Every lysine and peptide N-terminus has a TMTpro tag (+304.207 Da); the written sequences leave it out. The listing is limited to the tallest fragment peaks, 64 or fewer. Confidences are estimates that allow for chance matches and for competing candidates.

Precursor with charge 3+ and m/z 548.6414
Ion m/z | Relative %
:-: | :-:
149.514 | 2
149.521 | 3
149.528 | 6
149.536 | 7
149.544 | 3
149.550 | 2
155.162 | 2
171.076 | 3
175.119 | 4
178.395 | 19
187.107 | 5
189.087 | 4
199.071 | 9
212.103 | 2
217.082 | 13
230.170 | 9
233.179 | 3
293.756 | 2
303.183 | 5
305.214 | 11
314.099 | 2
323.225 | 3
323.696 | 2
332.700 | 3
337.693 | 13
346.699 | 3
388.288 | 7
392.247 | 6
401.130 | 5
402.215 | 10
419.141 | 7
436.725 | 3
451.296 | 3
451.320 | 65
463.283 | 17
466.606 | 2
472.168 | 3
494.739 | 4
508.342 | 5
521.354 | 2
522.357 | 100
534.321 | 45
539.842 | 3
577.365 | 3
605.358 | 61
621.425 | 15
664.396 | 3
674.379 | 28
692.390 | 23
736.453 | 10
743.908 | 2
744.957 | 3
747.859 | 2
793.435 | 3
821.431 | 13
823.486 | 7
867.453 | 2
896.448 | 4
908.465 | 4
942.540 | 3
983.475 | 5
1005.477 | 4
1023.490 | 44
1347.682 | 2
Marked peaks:
- 189.087: internal SE-CO
- 199.071: internal SE-H2O
- 217.082: internal SE
- 305.214: cleaved tag
- 392.247: b1+
- 419.141: internal SESD
- 451.320: y1+
- 463.283: b2+
- 522.357: y2+
- 534.321: b3+
- 577.365: a4+
- 605.358: b4+
- 621.425: y3+
- 664.396: a5+
- 674.379: b5-H2O+
- 692.390: b5+
- 736.453: y4+
- 793.435: a6+
- 821.431: b6+
- 823.486: y5+
- 908.465: b7+
- 1005.477: b8-H2O+
- 1023.490: b8+
Sequence: SAAASESDVAK
Confidence in the match: very high, 99%
Next best: none close
Calculated monoisotopic mass: 1642.9023 Da
Precursor mass error: +0.0 ppm
Backbone bonds with an ion: 10 of 10
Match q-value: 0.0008
From protein: Large ribosomal subunit protein uL13B (RPL16B, P26785)
Organism: Saccharomyces cerevisiae
Neutral mass: 1642.902 Da
Cleavage: one end was not made by the enzyme
Residues whose order the peaks leave open: none

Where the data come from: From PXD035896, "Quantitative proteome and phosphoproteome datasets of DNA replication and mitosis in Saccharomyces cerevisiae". Organism: Saccharomyces cerevisiae. The sample: strain: W303; material: cells; genotype: wild type; medium: YEPD (yeast extract, peptone, glucose); method: TMT isobaric labelling. The digesting enzyme was trypsin. Precursor fragmentation: HCD.